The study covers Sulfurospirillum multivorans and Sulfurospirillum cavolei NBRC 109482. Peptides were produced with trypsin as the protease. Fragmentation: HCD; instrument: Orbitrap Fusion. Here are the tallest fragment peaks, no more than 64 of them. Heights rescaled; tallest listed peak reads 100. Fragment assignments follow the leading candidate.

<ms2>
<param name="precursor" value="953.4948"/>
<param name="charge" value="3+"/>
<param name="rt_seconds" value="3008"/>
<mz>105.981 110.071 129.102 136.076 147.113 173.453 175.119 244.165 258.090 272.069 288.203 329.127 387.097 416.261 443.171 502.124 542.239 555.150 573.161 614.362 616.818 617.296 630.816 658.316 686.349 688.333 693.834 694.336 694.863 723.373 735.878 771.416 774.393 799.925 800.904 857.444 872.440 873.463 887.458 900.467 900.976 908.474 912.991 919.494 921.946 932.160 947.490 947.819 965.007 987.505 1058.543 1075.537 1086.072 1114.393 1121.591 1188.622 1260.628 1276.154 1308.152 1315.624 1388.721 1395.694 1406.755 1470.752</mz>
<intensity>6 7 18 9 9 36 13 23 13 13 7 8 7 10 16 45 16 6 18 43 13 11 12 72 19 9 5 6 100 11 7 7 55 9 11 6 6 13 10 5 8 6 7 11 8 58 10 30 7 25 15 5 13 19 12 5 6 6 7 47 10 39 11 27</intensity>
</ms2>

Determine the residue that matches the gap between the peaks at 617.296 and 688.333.
The spacing comes out at 71.037. That corresponds to alanine (A), residue mass 71.037.

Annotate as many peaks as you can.
147.113 [y1 +K]; 244.165 [y2 +P]; 617.296 [y5 +PM(ox)E]; 688.333 [y6 +A]; 1470.752 [y13]; 735.878 [y13++]; 799.925 [y14++ +K]; 771.416 [b6]; 908.474 [b7 +H]; 1260.628 [b10 +TNH]; 630.816 [b10++]; 1388.721 [b11 +K]; 694.863 [b11++]; 800.904 [b13++ +PD]; 857.444 [b14++ +I]; 965.007 [b16++ +SK]; 1086.072 [b18++ +LE]; 1121.591 [b19++ +A]; 1308.152 [b22++ +PM(ox)E]; 129.102 [y1-H2O]; 1406.755 [y13-CH4SO]; 686.349 [b11-NH3++]; 932.160 [precursor-CH4SO+++]; 947.490 [precursor-H2O+++]; 947.819 [precursor-NH3+++]; 110.071 [imm(H)]

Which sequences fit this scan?
RVESWIHTNHKPDISKLEAPM(ox)EPK 0.99

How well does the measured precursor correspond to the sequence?
By calculation the m/z is 953.4921, which means an error of +2.8 ppm.

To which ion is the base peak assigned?
m/z 694.863 corresponds to b11++, i.e. the first 11 residues (RVESWIHTNHK), charge 2+.

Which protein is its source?
Fumarate reductase iron-sulfur subunit (frdB, A0AA86ALI7, Sulfurospirillum multivorans), residues 108 to 131.